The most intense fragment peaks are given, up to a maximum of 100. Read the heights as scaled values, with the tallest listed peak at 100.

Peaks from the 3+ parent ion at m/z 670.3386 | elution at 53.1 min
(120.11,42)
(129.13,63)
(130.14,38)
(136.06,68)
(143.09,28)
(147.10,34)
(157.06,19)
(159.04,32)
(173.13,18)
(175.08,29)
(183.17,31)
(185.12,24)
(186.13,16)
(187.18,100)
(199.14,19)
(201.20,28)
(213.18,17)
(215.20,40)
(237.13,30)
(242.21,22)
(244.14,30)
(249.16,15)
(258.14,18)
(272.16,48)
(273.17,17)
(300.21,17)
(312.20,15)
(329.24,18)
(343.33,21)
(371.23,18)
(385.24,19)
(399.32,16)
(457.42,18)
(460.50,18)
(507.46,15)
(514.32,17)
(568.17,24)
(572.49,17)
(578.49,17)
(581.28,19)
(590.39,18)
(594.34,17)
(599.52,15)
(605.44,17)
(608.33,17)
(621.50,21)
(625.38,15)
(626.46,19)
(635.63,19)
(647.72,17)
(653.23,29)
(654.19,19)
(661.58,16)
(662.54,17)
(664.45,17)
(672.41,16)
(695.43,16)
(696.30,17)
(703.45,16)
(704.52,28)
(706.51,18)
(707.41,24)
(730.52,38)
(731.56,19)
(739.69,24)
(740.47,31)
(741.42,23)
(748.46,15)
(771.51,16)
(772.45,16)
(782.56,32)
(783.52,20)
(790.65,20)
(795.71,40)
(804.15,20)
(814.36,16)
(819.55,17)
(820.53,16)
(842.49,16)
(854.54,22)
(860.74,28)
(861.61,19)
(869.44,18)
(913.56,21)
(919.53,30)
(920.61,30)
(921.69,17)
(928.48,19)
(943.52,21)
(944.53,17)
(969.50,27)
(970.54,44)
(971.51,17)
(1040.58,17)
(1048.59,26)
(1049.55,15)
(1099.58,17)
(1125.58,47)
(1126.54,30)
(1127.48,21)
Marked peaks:
  272.16 b2-H2O
  120.11 immonium F
  782.56 y7
  919.53 y8
  175.08 y1
  860.74 y15^2
  704.52 y12^2
  804.15 y14^2
  783.52 y7 iso1
  385.24 b3-H2O
  581.28 y5
  460.50 y8^2
  590.39 y10^2
  695.43 y6
  312.20 y2
Best match: EC(+57.02)LQALDFLHSNGVIHR, 99%
Formula: C87H137N27O26S | Calculated mass: 2007.9949 Da | Error: -0.5 ppm | Explained intensity: 16% | Backbone bonds with an ion: 10 of 16 | Neutral mass: 2007.994 Da | Order taken from the database: E1-C2, Q4-A5, L6-D7, F8-L9, G13-I15

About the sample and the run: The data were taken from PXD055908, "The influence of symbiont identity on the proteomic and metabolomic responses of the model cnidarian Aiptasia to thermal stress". Organism(s): Exaiptasia diaphana. Sample conditions: material: host tissue fraction (symbionts removed). Protease used: trypsin. The fragmentation method was HCD, and the measurements were made on Orbitrap Fusion Lumos. Fragment m/z values are accurate only to about 0.5.